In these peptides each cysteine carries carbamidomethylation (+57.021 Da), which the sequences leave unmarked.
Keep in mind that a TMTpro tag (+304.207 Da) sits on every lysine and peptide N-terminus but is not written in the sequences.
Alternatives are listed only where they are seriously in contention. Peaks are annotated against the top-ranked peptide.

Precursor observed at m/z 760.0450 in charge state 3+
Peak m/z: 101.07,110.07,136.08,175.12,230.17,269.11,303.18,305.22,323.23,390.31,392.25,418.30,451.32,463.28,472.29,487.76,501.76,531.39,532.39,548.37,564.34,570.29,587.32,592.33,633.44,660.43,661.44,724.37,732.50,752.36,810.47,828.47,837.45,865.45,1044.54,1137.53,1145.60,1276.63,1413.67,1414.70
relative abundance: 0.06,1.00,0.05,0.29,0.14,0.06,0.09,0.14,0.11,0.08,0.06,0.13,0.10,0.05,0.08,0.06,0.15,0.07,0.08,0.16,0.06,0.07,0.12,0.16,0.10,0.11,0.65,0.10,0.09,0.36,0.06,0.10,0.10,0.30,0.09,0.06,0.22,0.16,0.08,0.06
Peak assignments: 101.07 is immonium Q; 110.07 is immonium H; 175.12 is y1; 269.11 is int(HM); 305.22 is cleaved tag; 392.25 is b1; 463.28 is b2; 501.76 is b6(2+); 564.34 is a3; 570.29 is y5-17; 587.32 is y5; 592.33 is b3; 724.37 is a4; 752.36 is b4; 810.47 is y7-18; 828.47 is y7; 837.45 is a5; 865.45 is b5; 1044.54 is y9; 1145.60 is y10; 1276.63 is y11; 1413.67 is y12
Peptide candidates:
* SAECLHMTSELQPSLDR (prob. 99%)
Formula: C88[13C]7H157N25[15N]2O33S2 | Precursor error: +3.4 ppm | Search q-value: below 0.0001 | Source protein: Regulating synaptic membrane exocytosis protein 1 (Rims1, Q99NE5) | Location: 866-882 | Measured neutral mass: 2277.113 Da

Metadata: Sample source (organism): Mus musculus. Conditions of this sample: material: medial prefrontal cortex. Digestion of the proteins employed trypsin. Acquisition instrument: Orbitrap Fusion Lumos.